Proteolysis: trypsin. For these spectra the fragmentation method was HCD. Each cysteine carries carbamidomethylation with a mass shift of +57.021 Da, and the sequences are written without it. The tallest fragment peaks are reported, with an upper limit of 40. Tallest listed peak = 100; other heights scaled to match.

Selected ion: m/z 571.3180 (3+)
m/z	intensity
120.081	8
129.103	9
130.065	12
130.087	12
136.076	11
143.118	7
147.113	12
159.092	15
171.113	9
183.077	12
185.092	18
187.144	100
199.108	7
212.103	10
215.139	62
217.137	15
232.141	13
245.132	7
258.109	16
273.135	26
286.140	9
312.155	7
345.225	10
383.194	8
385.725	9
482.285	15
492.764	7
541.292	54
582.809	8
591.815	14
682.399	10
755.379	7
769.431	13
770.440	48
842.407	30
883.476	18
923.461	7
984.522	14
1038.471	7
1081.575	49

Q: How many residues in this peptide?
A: 16 amino acid residues.

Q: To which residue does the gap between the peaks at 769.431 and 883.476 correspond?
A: Spacing 114.045 -> asparagine (N), residue mass 114.043.

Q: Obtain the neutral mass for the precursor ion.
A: Take the m/z, subtract 1.00728, multiply what remains by 3, and you get 1710.932 Da.

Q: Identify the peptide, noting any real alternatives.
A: TLITTTPTNSSLHIGR
Certainty: very strong, 99%

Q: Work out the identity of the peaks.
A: {"internal-IG-CO": 143.12, "internal-IG": 171.11, "a2": 187.14, "internal-TP": 199.11, "b2": 215.14, "y2": 232.14, "y3": 345.23, "y4": 482.29, "y9++": 492.76, "y10++": 541.29, "y11-H2O++": 582.81, "y11++": 591.82, "y6": 682.40, "y7": 769.43, "y8": 883.48, "y9": 984.52, "y10": 1081.58}

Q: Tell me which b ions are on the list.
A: b2.

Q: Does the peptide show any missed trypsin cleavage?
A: Zero.

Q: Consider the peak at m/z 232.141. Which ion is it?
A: Identity of m/z 232.141: y2 - the last 2 residues (GR), charge 1+.